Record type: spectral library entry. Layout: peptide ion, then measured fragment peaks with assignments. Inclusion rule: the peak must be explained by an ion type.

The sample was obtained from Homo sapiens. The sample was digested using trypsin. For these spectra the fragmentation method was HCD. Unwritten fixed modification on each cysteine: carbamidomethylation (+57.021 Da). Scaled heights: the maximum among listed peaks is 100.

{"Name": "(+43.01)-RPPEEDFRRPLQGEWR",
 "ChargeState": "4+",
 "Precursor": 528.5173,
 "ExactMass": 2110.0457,
 "msms": [[175.12,4,"y1"],[200.11,3,"b1"],[361.20,11,"y2"],[448.91,100,"y10³⁺"],[487.26,4,"y11³⁺"],[523.26,1,"b4"],[524.26,13,"precursor-NH3⁴⁺"],[524.51,16,"precursor-NH3⁴⁺ iso1"],[547.26,3,"y4"],[584.29,6,"b14³⁺"],[605.30,3,"b9-NH3²⁺"],[637.99,7,"y15³⁺"],[658.30,1,"y5-NH3"],[675.32,3,"y5"],[730.39,1,"y11²⁺"],[750.30,15,"b6-NH3"],[767.33,15,"b6"],[786.39,1,"y12-NH3²⁺"]]}
Reliability: 0.99

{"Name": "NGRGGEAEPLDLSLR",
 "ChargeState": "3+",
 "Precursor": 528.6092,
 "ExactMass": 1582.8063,
 "msms": [[173.13,2,"internal LS-CO"],[175.12,9,"y1"],[183.15,27,"internal PL-CO"],[201.09,6,"internal EA"],[201.12,4,"internal LS"],[211.14,11,"internal PL"],[227.10,7,"internal EP"],[229.12,2,"internal LD"],[271.18,3,"y2-NH3"],[288.20,4,"y2"],[298.14,3,"internal AEP"],[313.14,3,"b7-NH3²⁺"],[321.65,4,"b7²⁺"],[326.17,16,"internal PLD"],[328.17,5,"b3"],[358.21,3,"y3-NH3"],[375.23,18,"y3"],[377.17,3,"b8-H2O²⁺"],[386.17,4,"b8²⁺"],[407.24,57,"y7²⁺"],[434.70,6,"b9²⁺"],[442.21,3,"b5"],[471.29,2,"y4-NH3"],[488.32,40,"y4"],[543.26,6,"a6"],[554.23,6,"b6-NH3"],[571.26,37,"b6"],[585.34,2,"y5-H2O"],[586.32,2,"y5-NH3"],[603.34,95,"y5"],[614.30,9,"a7"],[624.29,2,"b7-H2O"],[625.27,5,"b7-NH3"],[642.29,56,"b7"],[716.43,39,"y6"],[743.34,30,"a8"],[753.33,5,"b8-H2O"],[754.31,5,"b8-NH3"],[771.34,100,"b8"],[795.47,3,"y7-H2O"],[813.48,88,"y7"],[924.52,3,"y8-H2O"],[942.52,2,"y8"]]}
Reliability: 0.99